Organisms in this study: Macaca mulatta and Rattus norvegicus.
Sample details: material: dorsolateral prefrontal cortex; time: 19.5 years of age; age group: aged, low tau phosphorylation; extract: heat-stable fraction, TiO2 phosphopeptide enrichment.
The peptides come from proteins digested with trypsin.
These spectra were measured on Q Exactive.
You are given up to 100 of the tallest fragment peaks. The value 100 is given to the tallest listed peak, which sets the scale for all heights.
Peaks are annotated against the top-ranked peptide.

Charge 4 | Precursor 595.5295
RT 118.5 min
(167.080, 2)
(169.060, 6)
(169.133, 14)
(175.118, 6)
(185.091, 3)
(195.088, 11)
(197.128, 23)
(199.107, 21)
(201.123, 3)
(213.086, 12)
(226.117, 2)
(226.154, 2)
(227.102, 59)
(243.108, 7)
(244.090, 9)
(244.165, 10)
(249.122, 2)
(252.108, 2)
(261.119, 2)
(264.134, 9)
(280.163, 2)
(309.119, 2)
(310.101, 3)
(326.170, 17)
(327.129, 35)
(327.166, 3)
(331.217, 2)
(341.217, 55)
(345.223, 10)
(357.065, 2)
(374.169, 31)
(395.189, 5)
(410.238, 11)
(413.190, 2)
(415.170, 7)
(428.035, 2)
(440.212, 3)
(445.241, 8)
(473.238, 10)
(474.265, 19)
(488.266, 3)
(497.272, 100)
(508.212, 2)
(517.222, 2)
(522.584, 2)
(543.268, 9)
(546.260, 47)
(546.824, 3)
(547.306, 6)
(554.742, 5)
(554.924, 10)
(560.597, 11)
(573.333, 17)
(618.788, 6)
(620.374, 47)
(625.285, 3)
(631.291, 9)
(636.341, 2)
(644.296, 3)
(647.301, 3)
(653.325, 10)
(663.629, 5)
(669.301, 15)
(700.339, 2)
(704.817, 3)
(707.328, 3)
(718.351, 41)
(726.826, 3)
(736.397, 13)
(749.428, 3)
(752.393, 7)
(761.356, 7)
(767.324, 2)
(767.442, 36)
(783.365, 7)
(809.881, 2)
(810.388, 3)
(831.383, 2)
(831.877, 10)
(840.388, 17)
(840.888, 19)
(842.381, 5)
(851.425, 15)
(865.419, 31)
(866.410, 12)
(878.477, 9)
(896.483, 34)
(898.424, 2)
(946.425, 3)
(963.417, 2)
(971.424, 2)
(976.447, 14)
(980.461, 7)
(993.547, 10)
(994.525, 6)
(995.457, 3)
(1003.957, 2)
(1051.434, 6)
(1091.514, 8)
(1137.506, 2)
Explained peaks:
y3 +QGG	261.119
y7	700.339
b2 +HG	195.088
b3 +G	252.108
b4 +Y	415.170
b5 +K	543.268
b8 +PSD	842.381
b9 +E	971.424
b10²⁺ +H	554.742
b11²⁺ +K	618.788
b13²⁺ +TD	726.826
b14²⁺ +L	783.365
b14³⁺	522.584
b15²⁺ +N	840.388
b15³⁺	560.597
b17²⁺ +PD	946.425
b17³⁺	631.291
b18³⁺ +N	669.301
y3-H2O	243.108
y3-NH3	244.090
b15-H2O²⁺	831.383
b15-NH3²⁺	831.877
b15²⁺ M+1	840.888
Peptide candidates:
1. HGGYKPSDEHKTDLNPDNLQGG (prob. 90%)
Elemental formula: C100H151N31O37 | Calculated mass: 2378.0887 Da | Precursor error: +0.1 ppm | Bond coverage: 14 of 21 | Species: Macaca mulatta | Specificity: one end was not made by the enzyme | Stretches of unproven order: H1-G2, P6-D8, T12-D13, P16-D17, Q20-G22